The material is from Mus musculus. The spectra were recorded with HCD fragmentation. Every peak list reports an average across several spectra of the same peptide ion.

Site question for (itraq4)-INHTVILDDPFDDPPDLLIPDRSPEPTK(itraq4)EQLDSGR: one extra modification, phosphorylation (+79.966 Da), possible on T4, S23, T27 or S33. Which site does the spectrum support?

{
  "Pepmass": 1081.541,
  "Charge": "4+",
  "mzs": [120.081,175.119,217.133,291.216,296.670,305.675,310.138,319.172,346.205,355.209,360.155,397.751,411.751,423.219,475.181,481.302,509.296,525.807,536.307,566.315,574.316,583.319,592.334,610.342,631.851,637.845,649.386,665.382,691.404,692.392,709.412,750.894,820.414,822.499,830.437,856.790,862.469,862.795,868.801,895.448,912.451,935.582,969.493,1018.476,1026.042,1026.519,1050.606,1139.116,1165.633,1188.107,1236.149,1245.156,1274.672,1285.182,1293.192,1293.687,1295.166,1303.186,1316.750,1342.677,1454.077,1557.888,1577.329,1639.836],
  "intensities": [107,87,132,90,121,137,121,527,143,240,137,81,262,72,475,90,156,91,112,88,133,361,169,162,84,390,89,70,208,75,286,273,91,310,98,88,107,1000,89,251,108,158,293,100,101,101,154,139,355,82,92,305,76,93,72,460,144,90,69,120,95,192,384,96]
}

The modification is located at S23, i.e. (itraq4)-INHTVILDDPFDDPPDLLIPDRS(ph)PEPTK(itraq4)EQLDSGR. Looking at y10(2+) at 637.845, y12(2+) at 750.894 and y10 at 1274.672, the match is with S23, not with T27. Take y3 at 319.172, y10(2+) at 637.845 and y12(2+) at 750.894: this evidence fits S23 and not S33. Looking at b9(2+) at 583.319, b6 at 822.499 and b9 at 1165.633, the match is with S23, not with T4.

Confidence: 0.99
Explained peaks:
120.081 imm. F
175.119 y1
296.670 b4-H2O(2+)
305.675 b4(2+)
310.138 int DPP
319.172 y3
346.205 b5-H2O(2+)
355.209 b5(2+)
360.155 int DPF
411.751 b6(2+)
423.219 int PPDL
475.181 int DDPF
481.302 a3
509.296 b3
525.807 b8(2+)
536.307 int PPDLL
574.316 b9-H2O(2+)
583.319 b9(2+)
592.334 b4-H2O
610.342 b4
631.851 b10(2+)
637.845 y10(2+)
649.386 int PPDLLI
691.404 b5-H2O
692.392 b5-NH3
709.412 b5
750.894 y12(2+)
820.414 b13(2+)
822.499 b6
895.448 y22(3+)
912.451 y14(2+)
935.582 b7
969.493 y16-H3PO4(2+)
1018.476 y16(2+)
1026.042 y17-H3PO4(2+)
1050.606 b8
1139.116 y19-H3PO4(2+)
1165.633 b9
1188.107 y19(2+)
1245.156 y21-H3PO4(2+)
1274.672 y10
1293.687 y22-H3PO4(2+)
1342.677 y22(2+)